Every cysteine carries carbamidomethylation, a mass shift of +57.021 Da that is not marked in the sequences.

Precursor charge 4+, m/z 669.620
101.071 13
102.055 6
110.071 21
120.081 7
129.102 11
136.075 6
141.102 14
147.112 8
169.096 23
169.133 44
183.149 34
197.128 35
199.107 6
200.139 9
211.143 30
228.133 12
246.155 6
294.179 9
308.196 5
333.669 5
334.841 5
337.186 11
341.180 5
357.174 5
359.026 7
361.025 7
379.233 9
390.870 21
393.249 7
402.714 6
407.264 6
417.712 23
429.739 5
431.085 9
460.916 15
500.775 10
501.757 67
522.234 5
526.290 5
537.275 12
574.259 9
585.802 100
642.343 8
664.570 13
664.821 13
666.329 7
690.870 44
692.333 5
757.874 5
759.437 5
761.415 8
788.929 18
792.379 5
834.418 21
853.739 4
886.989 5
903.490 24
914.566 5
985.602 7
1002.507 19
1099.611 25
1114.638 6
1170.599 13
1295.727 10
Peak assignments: y2 246.16, y6 666.33, y6^2 333.67, y8 834.42, y8^2 417.71, y10 1002.51, y10^2 501.76, y10^3 334.84, y11^2 537.28, y12 1170.60, y12^2 585.80, y12^3 390.87, y13^2 642.34, y14^2 690.87, y14^3 460.92, y16^2 788.93, y16^3 526.29, y18^2 886.99, b4 341.18, b10 903.49, b12 1099.61, b14 1295.73, int. AP-CO 141.10, int. AP 169.10, int. PV-CO 169.13, int. PL-CO 183.15, int. PV 197.13, int. PT 199.11, int. PL 211.14, int. PVP 294.18, int. PLP 308.20, int. PAPA 337.19, int. PLPA 379.23, int. PVPV 393.25, int. PVPL 407.26, imm. E 102.06, imm. H 110.07
Likeliest peptide: AAPTPTPAPVPVPVPLPAPAPAPHGEAR
Probability: 0.90
Alternatives: n/a
Modifications: none | Explained intensity: 78% | Observed mass: 2674.451 Da

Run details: The sample is from Homo sapiens. The sample: strain: K562; material: nuclei; treatment: UV crosslinking; dose: 0.4 J/cm2 UVC; extract: serial poly(A) RNA interactome capture; method: nanoLC-MS/MS Q Exactive Plus, data-dependent; fraction: strong anion exchange pH 11. The protein sample was treated with trypsin for digestion. Fragmentation was carried out by HCD.